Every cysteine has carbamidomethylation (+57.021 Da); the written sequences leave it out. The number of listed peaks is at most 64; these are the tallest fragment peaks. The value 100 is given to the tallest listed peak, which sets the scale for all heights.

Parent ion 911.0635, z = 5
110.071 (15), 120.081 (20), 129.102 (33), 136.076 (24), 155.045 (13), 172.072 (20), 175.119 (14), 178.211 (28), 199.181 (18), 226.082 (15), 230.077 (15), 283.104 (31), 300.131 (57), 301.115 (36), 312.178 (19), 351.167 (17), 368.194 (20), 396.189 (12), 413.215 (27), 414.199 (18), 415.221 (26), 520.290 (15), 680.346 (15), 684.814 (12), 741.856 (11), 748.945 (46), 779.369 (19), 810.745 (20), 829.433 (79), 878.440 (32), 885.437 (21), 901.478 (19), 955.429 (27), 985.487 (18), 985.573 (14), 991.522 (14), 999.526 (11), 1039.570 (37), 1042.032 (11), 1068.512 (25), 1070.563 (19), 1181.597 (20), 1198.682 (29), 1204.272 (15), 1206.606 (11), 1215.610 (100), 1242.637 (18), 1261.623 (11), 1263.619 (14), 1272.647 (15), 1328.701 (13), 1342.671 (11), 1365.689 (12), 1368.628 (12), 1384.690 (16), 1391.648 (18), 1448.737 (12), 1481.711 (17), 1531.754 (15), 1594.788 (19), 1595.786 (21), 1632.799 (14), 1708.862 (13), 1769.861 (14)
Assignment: no reliable match

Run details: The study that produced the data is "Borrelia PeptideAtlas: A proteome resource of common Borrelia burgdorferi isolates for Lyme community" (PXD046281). Taxon: Borreliella burgdorferi. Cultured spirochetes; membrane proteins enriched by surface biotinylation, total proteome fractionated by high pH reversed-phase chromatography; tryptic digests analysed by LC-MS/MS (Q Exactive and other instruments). Experimental condition: run type: fraction series; strain: B31-5A4; extract: total proteome, high pH reversed-phase fractionation; fraction: fraction 10.